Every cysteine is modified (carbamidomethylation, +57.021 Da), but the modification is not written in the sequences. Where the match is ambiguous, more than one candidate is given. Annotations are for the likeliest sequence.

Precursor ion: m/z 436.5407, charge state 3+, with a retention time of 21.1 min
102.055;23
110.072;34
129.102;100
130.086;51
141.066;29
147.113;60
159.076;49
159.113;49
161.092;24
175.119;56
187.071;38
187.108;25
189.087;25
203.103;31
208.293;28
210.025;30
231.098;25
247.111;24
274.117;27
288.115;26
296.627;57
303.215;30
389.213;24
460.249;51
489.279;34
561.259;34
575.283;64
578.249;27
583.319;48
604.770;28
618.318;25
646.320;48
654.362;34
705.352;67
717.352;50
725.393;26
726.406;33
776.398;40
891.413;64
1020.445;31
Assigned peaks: 102.06 E immonium | 129.10 y1-H2O+ | 130.09 y1-NH3+ | 147.11 y1+ | 159.11 a2+ | 187.11 b2+ | 303.22 y2+ | 489.28 y4+ | 561.26 y10++ | 604.77 y11++ | 618.32 y5+ | 705.35 y6+ | 776.40 y7+ | 891.41 y8+
Putative peptide: VSTEDASEADRK
Confidence: 99%
Modifications: none; Mass error: +0.1 ppm; Share of listed intensity explained: 40%; Cleavages seen: 9 of 11; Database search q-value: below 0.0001; Measured neutral mass: 1306.600 Da; Order not shown by the fragments: T3-E4, A9-D10

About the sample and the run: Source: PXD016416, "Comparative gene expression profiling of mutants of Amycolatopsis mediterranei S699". Sample: Amycolatopsis mediterranei S699. Cells lysed in SDS/DTT buffer with heat-freeze cycles and bead beating, acetone/TCA precipitation, trypsin digestion (in-solution or in-gel), nanoLC C18 reversed-phase with data-dependent MS/MS on an Orbitrap. The sample: material: cells. Proteolytic enzyme: trypsin. MS instrument: Q Exactive.